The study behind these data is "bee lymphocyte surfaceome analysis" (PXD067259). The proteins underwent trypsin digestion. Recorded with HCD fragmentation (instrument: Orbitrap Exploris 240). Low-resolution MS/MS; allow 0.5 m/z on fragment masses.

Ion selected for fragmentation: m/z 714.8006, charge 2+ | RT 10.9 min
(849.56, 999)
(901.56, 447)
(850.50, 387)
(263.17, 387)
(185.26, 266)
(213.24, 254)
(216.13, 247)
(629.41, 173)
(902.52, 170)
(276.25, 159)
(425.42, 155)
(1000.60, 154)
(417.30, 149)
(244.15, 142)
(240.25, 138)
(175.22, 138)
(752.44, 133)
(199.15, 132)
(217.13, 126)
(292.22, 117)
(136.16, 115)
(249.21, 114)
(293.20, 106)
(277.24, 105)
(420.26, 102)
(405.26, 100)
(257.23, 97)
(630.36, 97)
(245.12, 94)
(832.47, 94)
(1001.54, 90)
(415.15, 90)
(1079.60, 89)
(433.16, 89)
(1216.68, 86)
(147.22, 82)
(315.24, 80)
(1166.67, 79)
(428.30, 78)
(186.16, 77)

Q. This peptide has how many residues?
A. The peptide has 12 residues.

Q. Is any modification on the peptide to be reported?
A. Yes. Mods: oxidation on M1.

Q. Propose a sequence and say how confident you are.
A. M(ox)DSTEPPYSETR [99%]

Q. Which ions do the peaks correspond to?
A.
Imm-Y 136.16
y1 175.22
b2 263.17
y2 276.25
y3 405.26
y7++ 425.42
b4-H2O 433.16
y6 752.44
y7-NH3 832.47
y7 849.56
y7 iso1 850.50
y9 1079.60
y10 1166.67